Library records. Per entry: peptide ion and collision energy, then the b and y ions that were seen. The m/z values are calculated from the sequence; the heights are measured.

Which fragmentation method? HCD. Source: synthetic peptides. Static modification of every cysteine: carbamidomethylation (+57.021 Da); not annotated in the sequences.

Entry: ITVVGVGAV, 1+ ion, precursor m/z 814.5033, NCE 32
118.086	20	y1
189.123	23	y2
215.139	67	b2
246.145	63	y3
314.207	87	b3
345.213	27	y4
402.235	43	y5
413.276	33	b4
470.297	100	b5
501.303	60	y6
569.366	27	b6
600.372	7	y7
626.387	17	b7
697.424	13	b8

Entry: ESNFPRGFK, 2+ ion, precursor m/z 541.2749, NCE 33
147.113	14	y1
217.082	6	b2
294.181	2	y2
302.682	4	y5^2
331.125	8	b3
351.203	3	y3
376.216	10	y6^2
433.238	6	y7^2
476.754	15	y8^2
478.193	1	b4
507.304	5	y4
604.357	100	y5
731.347	1	b6
751.425	32	y6
788.369	3	b7
865.468	25	y7
935.437	7	b8
952.500	11	y8

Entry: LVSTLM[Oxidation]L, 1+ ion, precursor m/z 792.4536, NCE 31
213.160	28	b2
279.137	100	y2
300.192	8	b3
392.221	33	y3
401.239	14	b4
493.269	7	y4
514.324	11	b5
580.301	11	y5
679.370	4	y6